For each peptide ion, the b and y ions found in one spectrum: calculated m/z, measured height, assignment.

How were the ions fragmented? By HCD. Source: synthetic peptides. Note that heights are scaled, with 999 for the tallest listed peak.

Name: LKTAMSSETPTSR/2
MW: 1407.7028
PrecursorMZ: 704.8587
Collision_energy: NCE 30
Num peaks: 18
175.119 18 y1
242.186 388 b2
343.234 96 b3
414.271 55 b4
460.251 129 y4
498.227 12 y9(2+)
545.312 82 b5
561.299 155 y5
632.344 35 b6
648.317 267 y12(2+)
690.342 69 y6
777.374 194 y7
848.418 32 b8
864.406 519 y8
949.466 36 b9
995.446 404 y9
1066.483 413 y10
1167.531 999 y11

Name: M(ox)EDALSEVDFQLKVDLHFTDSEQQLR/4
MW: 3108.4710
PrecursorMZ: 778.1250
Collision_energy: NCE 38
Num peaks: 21
175.119 509 y1
277.085 485 b2
288.203 102 y2
392.112 626 b3
463.149 390 b4
544.320 231 y4
630.802 226 y10(2+)
673.363 132 y5
687.344 123 y11(2+)
760.395 850 y6
794.392 99 y13(2+)
858.439 386 y14(2+)
875.422 432 y7
914.981 169 y15(2+)
976.469 993 y8
1052.545 206 y17(2+)
1123.538 999 y9
1260.597 395 y10
1267.630 112 y21(2+)
1373.681 210 y11
1488.708 165 y12

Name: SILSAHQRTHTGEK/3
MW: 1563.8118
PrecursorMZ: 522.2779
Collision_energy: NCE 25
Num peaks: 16
147.113 28 y1
201.123 189 b2
314.207 27 b3
333.177 3 y3
401.239 4 b4
434.225 23 y4
478.749 17 y8(2+)
547.279 36 y9(2+)
566.305 7 b10(2+)
571.283 7 y5
582.797 43 y10(2+)
609.336 6 b6
626.313 313 y11(2+)
682.855 999 y12(2+)
709.860 30 b13(2+)
739.397 10 y13(2+)

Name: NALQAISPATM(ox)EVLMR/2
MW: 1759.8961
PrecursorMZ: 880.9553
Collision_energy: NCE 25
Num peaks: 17
186.087 80 b2
299.171 214 b3
306.159 34 y2
419.243 46 y3
427.230 93 b4
498.267 343 b5
575.783 44 y10(2+)
611.351 161 b6
698.383 99 b7
731.873 49 y13(2+)
788.415 65 y14(2+)
895.438 42 y7
1063.527 722 y9
1150.559 999 y10
1263.644 377 y11
1334.681 307 y12
1462.739 195 y13

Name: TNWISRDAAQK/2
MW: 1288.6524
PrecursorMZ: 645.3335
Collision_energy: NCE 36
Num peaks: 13
147.113 999 y1
216.098 516 b2
402.177 200 b3
537.788 112 y9(2+)
594.810 76 y10(2+)
758.394 159 b6
775.406 517 y7
873.421 217 b7
888.490 385 y8
944.458 64 b8
1015.496 401 b9
1074.569 302 y9
1143.554 229 b10

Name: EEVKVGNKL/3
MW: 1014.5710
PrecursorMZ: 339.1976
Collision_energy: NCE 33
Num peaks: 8
132.102 242 y1
259.092 88 b2
260.197 848 y2
329.716 343 y6(2+)
374.240 183 y3
431.261 999 y4
530.330 741 y5
658.425 245 y6

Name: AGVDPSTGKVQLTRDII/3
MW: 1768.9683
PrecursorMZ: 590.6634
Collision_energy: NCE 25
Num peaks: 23
129.066 26 b2
132.102 27 y1
228.134 109 b3
343.161 228 b4
429.756 4 y7(2+)
440.214 8 b5
516.314 9 y4
527.246 4 b6
543.338 5 y9(2+)
571.848 24 y10(2+)
617.362 19 y5
622.372 40 y11(2+)
665.888 90 y12(2+)
714.414 999 y13(2+)
730.446 23 y6
763.402 29 b15(2+)
771.928 416 y14(2+)
819.944 28 b16(2+)
821.462 29 y15(2+)
849.973 41 y16(2+)
858.504 20 y7
957.573 15 y8
1142.689 6 y10

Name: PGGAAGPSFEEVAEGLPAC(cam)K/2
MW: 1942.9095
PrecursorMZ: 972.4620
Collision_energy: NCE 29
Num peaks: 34
147.113 43 y1
155.081 42 b2
212.103 143 b3
283.140 274 b4
307.143 228 y2
354.177 245 b5
378.181 48 y3
411.199 168 b6
475.233 999 y4
508.251 27 b7
588.317 50 y5
595.283 43 b8
645.339 169 y6
742.352 29 b9
767.366 23 y14(2+)
774.381 96 y7
795.877 13 y15(2+)
845.419 144 y8
871.394 54 b10
923.936 13 y19(2+)
944.487 71 y9
1000.437 65 b11
1073.530 62 y10
1099.505 63 b12
1170.543 44 b13
1202.572 70 y11
1299.585 43 b14
1349.641 48 y12
1356.607 33 b15
1436.673 15 y13
1469.691 83 b16
1533.725 110 y14
1590.747 106 y15
1661.784 36 y16

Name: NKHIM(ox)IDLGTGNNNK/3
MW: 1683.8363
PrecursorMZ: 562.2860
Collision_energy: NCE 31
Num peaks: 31
131.081 21 y2(2+)
147.113 52 y1
243.145 63 b2
247.148 14 b4(2+)
261.156 75 y2
320.665 166 b5(2+)
324.159 48 y6(2+)
352.670 15 y7(2+)
375.199 66 y3
377.207 118 b6(2+)
380.204 80 b3
409.212 22 y8(2+)
434.721 618 b7(2+)
489.242 103 y4
491.263 116 b8(2+)
493.288 128 b4
519.774 33 b9(2+)
546.263 385 y5
640.324 154 b5
647.311 316 y6
704.332 999 y7
712.851 29 b13(2+)
721.856 32 y13(2+)
753.408 74 b6
785.904 17 y14(2+)
817.416 299 y8
868.435 235 b7
932.443 161 y9
981.519 36 b8
1038.540 27 b9
1045.527 51 y10

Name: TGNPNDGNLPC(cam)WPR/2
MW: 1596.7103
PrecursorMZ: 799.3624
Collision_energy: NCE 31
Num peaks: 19
159.076 54 b2
175.119 42 y1
272.172 245 y2
273.119 64 b3
370.172 23 b4
458.251 65 y3
484.215 23 b5
618.282 54 y4
663.306 382 y11(2+)
715.334 999 y5
720.328 10 y12(2+)
770.306 8 b8
828.419 177 y6
883.390 36 b9
942.461 86 y7
999.483 299 y8
1114.510 202 y9
1228.553 137 y10
1325.606 206 y11

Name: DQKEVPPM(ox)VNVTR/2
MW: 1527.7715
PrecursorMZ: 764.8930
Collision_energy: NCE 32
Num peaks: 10
175.119 57 y1
244.093 89 b2
372.188 52 b3
465.247 76 y8(2+)
501.230 246 b4
600.299 342 b5
643.350 59 y11(2+)
929.487 999 y8
1028.556 171 y9
1157.598 74 y10